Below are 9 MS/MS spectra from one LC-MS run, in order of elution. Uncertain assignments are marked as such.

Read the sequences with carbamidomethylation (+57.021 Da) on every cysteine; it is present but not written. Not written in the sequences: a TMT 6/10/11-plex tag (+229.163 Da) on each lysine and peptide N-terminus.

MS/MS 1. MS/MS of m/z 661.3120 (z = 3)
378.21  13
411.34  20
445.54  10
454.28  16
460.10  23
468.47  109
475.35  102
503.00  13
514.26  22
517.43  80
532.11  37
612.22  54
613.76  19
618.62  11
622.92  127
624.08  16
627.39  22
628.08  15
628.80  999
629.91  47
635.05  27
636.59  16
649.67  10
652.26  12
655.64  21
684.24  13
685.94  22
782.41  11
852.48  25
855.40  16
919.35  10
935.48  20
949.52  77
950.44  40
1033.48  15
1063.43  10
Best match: TNS(ph)IGHNPPHWGAER (0.85); else T(ph)NSIGHNPPHWGAER (0.15)
Mass error: -0.9 ppm
Intensity explained: 77%
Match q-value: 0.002
Assigned peaks, taking the likeliest candidate: 411.34 b6-H3PO4++ | 468.47 b7-H3PO4++ | 475.35 y8++ | 514.26 b3-H3PO4+ | 517.43 b7++ | 612.22 b3+ | 627.39 b4-H3PO4+ | 628.80 p-H3PO4+++ | 655.64 p-H2O+++ | 685.94 y12++ | 852.48 y7+ | 935.48 b7-H3PO4+ | 949.52 y8+ | 950.44 y8+ iso1

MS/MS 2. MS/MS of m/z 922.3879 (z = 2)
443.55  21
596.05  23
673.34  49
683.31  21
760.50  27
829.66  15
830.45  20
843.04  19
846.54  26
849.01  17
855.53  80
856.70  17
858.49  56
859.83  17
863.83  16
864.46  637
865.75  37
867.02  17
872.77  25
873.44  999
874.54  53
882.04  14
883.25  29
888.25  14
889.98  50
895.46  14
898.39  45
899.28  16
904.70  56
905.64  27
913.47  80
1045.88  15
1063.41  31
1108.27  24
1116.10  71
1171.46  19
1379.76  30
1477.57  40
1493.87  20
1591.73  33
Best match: NVTESSS(ph)FSGGDNPH (0.50); else NVTESS(ph)SFSGGDNPH (0.40)
Assigned peaks, taking the likeliest candidate: 443.55 b2+ | 596.05 y6+ | 673.34 b4+ | 683.31 y7+ | 760.50 b5+ | 873.44 p-H3PO4++ | 913.47 p-H2O++ | 1063.41 b8-H3PO4+ | 1379.76 b12-H3PO4+ | 1477.57 b12+ | 1493.87 b13-H3PO4+ | 1591.73 b13+

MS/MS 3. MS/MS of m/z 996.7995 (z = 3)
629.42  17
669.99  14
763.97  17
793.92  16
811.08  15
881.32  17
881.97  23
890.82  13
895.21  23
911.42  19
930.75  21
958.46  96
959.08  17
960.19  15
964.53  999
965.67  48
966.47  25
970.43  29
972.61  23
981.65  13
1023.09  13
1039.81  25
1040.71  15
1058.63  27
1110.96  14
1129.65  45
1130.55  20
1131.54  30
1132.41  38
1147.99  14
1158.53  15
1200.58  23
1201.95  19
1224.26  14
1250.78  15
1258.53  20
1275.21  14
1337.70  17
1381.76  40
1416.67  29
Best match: QS(ph)SDSELMAQQHHAASTGLASAAGPAR (0.35); else QSS(ph)DSELMAQQHHAASTGLASAAGPAR (0.30); else QSSDS(ph)ELMAQQHHAASTGLASAAGPAR (0.20)
Assigned peaks, taking the likeliest candidate: 895.21 b13++ | 930.75 b14++ | 958.46 b7-H3PO4+ | 964.53 p-H3PO4+++ | 1039.81 b18-H3PO4++ | 1058.63 y12+ | 1129.65 y13+ | 1130.55 y13+ iso1 | 1200.58 y14+ | 1337.70 y15+ | 1416.67 b11-H3PO4+

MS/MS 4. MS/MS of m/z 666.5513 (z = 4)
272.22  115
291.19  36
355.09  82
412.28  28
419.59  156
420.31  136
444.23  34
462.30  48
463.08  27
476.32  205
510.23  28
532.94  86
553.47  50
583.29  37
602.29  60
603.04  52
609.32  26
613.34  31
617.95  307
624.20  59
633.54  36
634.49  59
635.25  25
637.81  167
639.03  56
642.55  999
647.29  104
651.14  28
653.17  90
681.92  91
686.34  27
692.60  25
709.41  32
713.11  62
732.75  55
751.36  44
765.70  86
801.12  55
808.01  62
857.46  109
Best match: VDHGAEIITQS(ph)PSRS(ph)SVAS(ph)PR (0.35); else VDHGAEIITQS(ph)PS(ph)RSSVAS(ph)PR (0.30); else VDHGAEIITQS(ph)PSRSS(ph)VAS(ph)PR (0.30)
Assigned peaks, taking the likeliest candidate: 272.22 y2+ | 291.19 b3++ | 355.09 b5++ | 412.28 y4-H3PO4+ | 419.59 b6++ | 444.23 b2+ | 476.32 b7++ | 532.94 b8++ | 602.29 y10++ | 609.32 y5+ | 642.55 p-H3PO4++++ | 647.29 b10++ | 653.17 b16-H3PO4+++ | 681.92 b11-H3PO4++ | 709.41 b5+ | 751.36 y13-H3PO4++ | 765.70 b19-H3PO4+++ | 808.01 y14-H3PO4++

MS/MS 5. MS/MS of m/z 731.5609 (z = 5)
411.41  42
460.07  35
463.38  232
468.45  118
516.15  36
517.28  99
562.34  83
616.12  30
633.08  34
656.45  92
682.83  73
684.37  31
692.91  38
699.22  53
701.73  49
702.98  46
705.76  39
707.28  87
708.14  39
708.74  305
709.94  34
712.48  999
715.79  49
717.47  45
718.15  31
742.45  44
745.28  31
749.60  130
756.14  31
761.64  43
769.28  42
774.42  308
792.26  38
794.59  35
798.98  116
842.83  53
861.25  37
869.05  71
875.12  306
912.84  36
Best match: T(ph)NSIGHNPPHWGAERPFYN(deam)HLGGNQVSK (0.35); else T(ph)NSIGHNPPHWGAERPFYNHLGGN(deam)QVSK (0.10); else T(ph)NSIGHN(deam)PPHWGAERPFYNHLGGNQVSK (0.05)
Assigned peaks, taking the likeliest candidate: 463.38 y2+ | 468.45 b7-H3PO4++ | 562.34 y3+ | 684.37 b5-H3PO4+ | 707.28 b4-H2O+ | 708.14 b4-H2O+ iso1

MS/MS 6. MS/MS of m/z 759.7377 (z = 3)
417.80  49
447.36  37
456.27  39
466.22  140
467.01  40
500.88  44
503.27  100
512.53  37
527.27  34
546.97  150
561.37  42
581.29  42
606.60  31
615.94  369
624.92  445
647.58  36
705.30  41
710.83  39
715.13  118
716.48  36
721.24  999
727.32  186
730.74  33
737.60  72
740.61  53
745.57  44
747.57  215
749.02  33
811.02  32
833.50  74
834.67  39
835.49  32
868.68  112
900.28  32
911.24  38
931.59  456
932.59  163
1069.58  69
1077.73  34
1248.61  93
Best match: PFSPPIHSSS(ph)PPPIAPLAR (0.65); else PFSPPIHSS(ph)SPPPIAPLAR (0.25); else PFSPPIHS(ph)SSPPPIAPLAR (0.05)
Assigned peaks, taking the likeliest candidate: 417.80 y8++ | 466.22 y9++ | 500.88 y10-H3PO4++ | 503.27 b7++ | 527.27 y5+ | 546.97 b8++ | 561.37 b3+ | 624.92 b10-H3PO4++ | 727.32 p-H3PO4+++ | 868.68 b6+ | 911.24 b16-H3PO4++ | 931.59 y9+ | 932.59 y9+ iso1 | 1248.61 b10-H3PO4+

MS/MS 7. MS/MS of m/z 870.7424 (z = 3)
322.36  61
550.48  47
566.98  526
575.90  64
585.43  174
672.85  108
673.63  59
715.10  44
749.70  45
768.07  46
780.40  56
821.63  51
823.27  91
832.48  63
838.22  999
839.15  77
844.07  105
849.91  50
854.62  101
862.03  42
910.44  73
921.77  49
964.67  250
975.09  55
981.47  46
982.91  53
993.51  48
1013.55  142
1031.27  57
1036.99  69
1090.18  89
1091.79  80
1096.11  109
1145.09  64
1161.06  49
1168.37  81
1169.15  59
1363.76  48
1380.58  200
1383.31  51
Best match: ILEPRPQS(ph)PDLCDDDVEFR (0.99)
Mass error: +0.7 ppm
Intensity explained: 65%
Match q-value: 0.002
Assigned peaks: 322.36 y2+ | 550.48 y4+ | 566.98 b8-H3PO4++ | 575.90 y9-H2O++ | 585.43 b3+ | 672.85 b10-H3PO4++ | 780.40 y6+ | 821.63 b5-NH3+ | 838.22 p-H3PO4+++ | 964.67 y16-H3PO4++ or b14-H2O++ | 1013.55 y16++ | 1096.11 b17-H3PO4++ | 1145.09 b17++ | 1168.37 y9+ | 1380.58 y11+

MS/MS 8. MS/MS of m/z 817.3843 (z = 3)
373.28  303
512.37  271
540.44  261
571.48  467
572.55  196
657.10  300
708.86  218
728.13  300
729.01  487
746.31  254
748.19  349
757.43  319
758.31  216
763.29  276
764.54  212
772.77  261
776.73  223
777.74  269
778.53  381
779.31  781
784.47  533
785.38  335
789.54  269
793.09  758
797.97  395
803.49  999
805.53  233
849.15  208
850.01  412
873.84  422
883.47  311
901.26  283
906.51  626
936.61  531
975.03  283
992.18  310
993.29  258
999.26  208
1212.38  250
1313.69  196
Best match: YFPSSCLDLNSPTS(ph)PTPTR via the M+1 peak (0.60)
Assigned peaks: 373.28 y3+ | 512.37 y9++ or a2+ | 540.44 b2+ | 571.48 y5+ | 572.55 y5+ iso1 | 657.10 b9++ | 757.43 b11++ | 784.47 p-H3PO4+++ | 906.51 y17-H3PO4++ or y16++ | 936.61 y8+

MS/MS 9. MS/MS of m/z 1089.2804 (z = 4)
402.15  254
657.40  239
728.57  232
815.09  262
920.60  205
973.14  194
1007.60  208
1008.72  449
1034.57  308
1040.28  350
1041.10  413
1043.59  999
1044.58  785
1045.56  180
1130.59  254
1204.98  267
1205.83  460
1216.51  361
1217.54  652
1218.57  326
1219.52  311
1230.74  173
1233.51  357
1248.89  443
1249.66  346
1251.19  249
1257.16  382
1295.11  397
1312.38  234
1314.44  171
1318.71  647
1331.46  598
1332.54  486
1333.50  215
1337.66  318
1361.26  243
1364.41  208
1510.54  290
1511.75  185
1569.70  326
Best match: SSQGS(ph)SMEIDPQATEPGQLRPDDSLTVSSPFAAAIAGAVR via the M+1 peak (0.25); else SS(ph)QGSSMEIDPQATEPGQLRPDDSLTVSSPFAAAIAGAVR via the M+1 peak (0.25); else SSQGSS(ph)MEIDPQATEPGQLRPDDSLTVSSPFAAAIAGAVR via the M+1 peak (0.25); else S(ph)SQGSSMEIDPQATEPGQLRPDDSLTVSSPFAAAIAGAVR via the M+1 peak (0.15)
Assigned peaks, taking the likeliest candidate: 402.15 y4+ | 657.40 y7+ | 728.57 y8+ | 973.14 y20++ | 1043.59 y11+ | 1044.58 y11+ iso1 | 1130.59 y12+ | 1204.98 b20++ or b21-H3PO4++ | 1216.51 b9+ | 1217.54 y13+ | 1218.57 y13+ iso1 | 1233.51 b10-H3PO4+ | 1248.89 y25++ | 1314.44 b10-NH3+ | 1331.46 b10+ | 1332.54 b10+ iso1 | 1510.54 b26-H2O++ or b26-NH3++ | 1569.70 y31++

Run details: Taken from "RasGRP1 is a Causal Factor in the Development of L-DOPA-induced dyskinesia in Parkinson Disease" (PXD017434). Species sampled: Mus musculus. Recorded for this sample: material: striatum; treatment: L-DOPA; extract: phosphopeptide enrichment (Fe-NTA). Protein digestion was performed with trypsin. Acquired on Orbitrap Fusion with CID. Fragment tolerance: 0.5 m/z.